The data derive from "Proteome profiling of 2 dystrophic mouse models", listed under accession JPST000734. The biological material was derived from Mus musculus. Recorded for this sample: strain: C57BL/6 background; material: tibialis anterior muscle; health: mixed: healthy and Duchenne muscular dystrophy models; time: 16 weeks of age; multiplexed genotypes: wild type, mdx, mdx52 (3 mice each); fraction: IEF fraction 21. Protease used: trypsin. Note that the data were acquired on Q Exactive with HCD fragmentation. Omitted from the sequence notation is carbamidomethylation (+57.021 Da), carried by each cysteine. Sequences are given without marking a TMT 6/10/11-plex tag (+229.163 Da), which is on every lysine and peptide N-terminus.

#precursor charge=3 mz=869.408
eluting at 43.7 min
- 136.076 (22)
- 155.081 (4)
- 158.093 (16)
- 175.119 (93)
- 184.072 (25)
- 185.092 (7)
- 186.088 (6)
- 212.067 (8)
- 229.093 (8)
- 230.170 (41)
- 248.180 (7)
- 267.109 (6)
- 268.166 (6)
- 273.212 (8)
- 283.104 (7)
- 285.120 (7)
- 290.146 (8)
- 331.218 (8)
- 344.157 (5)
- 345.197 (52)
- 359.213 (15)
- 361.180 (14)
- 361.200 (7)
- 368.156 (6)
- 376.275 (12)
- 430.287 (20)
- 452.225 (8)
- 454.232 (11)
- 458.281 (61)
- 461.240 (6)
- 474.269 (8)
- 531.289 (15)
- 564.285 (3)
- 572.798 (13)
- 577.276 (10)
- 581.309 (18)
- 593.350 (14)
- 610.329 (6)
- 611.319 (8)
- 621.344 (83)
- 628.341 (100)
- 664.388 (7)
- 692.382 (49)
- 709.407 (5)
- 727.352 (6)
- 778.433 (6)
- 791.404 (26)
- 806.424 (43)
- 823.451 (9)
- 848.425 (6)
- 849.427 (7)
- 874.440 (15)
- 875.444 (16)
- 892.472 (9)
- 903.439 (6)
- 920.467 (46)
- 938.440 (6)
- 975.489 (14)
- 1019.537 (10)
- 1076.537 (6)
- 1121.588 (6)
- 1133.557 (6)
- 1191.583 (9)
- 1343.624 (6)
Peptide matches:
1. DLYANNVMSGGTTMYPGIADRM - weak
Measured neutral mass: 2605.202 Da
What each peak is: 621.344 b3 | 458.281 b2 | 345.197 b1 | 692.382 b4 | 920.467 b6 | 806.424 b5 | 230.170 whole tag | 136.076 imm(Y) | 430.287 a2 | 593.350 a3 | 454.232 int(PGIAD) | 1019.537 b7 | 892.472 a6 | 664.388 a4 | 268.166 int(PGI) | 903.439 b6-NH3 | 1133.557 b8-NH3 | 610.329 int(PGIADR) | 778.433 a5